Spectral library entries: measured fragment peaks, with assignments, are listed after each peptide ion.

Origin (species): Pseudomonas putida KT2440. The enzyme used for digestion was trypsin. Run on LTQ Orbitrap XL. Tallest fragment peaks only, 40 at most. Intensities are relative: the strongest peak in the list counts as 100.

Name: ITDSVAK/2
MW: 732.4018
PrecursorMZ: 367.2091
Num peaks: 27
60.045 6 immonium S
69.071 1
70.066 7
72.082 13 immonium V
74.061 7 immonium T
84.081 13 immonium K-NH3
86.097 100 immonium L/I
105.066 4
129.102 11 y1-H2O
130.086 1 y1-NH3
142.123 3
143.118 8 VA-CO internal
147.113 2 y1
171.113 1 VA internal
175.120 5
187.144 9 a2
215.139 2 b2
216.098 2
218.150 10 y2
335.212 10
404.250 2 y4
450.241 1
485.775 2
500.760 2
519.275 18 y5
563.261 7
620.324 24 y6
Probability correct: 0.98